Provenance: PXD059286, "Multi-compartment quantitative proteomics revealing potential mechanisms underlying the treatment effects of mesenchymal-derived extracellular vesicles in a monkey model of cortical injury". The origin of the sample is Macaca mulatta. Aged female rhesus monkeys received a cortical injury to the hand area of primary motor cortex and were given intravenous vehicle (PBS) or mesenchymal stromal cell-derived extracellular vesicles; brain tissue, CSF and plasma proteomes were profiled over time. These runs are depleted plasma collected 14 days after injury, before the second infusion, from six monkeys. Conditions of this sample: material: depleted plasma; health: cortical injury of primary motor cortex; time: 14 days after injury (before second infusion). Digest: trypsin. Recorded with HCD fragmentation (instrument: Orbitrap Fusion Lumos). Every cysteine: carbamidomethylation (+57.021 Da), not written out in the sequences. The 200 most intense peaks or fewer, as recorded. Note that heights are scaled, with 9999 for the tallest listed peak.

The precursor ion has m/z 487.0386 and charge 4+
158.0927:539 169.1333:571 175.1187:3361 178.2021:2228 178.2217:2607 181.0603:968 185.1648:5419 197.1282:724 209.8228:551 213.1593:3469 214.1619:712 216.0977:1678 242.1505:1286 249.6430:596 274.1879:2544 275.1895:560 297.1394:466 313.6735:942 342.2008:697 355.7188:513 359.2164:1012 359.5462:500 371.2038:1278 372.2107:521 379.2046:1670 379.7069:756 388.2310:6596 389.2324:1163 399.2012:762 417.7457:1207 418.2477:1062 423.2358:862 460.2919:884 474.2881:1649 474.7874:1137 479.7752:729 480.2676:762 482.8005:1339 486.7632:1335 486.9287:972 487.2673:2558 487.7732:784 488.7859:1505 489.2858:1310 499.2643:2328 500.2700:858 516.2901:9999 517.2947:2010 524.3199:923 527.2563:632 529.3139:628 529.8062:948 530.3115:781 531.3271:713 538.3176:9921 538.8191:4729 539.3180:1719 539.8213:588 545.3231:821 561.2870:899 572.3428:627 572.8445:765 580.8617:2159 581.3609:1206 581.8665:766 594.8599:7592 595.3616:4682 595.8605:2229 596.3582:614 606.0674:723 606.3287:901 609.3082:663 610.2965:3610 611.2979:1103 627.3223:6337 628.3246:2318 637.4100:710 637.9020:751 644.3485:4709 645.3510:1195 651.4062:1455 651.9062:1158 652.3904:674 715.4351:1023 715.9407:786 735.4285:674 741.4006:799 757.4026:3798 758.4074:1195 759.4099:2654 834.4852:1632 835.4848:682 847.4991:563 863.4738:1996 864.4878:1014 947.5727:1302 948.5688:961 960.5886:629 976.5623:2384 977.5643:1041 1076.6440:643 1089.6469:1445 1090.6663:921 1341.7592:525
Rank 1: VIEKVQHIQLLQQNVR [99%]
Monoisotopic mass: 1944.1269 Da; Mass error: -0.8 ppm; Explained intensity: 61%; Bond coverage: 11 of 15; Measured neutral mass: 1944.125 Da
What each peak is:
y1	175.1187
y2	274.1879
y3	388.2310
y4	516.2901
y5	644.3485
b2	213.1593
b3	342.2008
b7	834.4852
b7++	417.7457
b8	947.5727
b8++	474.2881
b9++	538.3176
b9+++	359.2164
b10++	594.8599
b11++	651.4062
b12++	715.4351
y1-NH3	158.0927
y3-NH3	371.2038
y4-NH3	499.2643
y5-NH3	627.3223
b9-H2O++	529.3139
b9-NH3++	529.8062
a2	185.1648
internal-IQ	242.1505
b2 M+1	214.1619
y2 M+1	275.1895
y3-NH3 M+1	372.2107
y3 M+1	389.2324
b7++ M+1	418.2477
b8++ M+1	474.7874
y4-NH3 M+1	500.2700
y4 M+1	517.2947
b9-NH3++ M+1	530.3115
b9++ M+1	538.8191
b9++ M+2	539.3180
b9++ M+3	539.8213
b10++ M+1	595.3616
b10++ M+2	595.8605
b10++ M+3	596.3582
y5-NH3 M+1	628.3246
y5 M+1	645.3510
b11++ M+1	651.9062
b12++ M+1	715.9407
b7 M+1	835.4848
b8 M+1	948.5688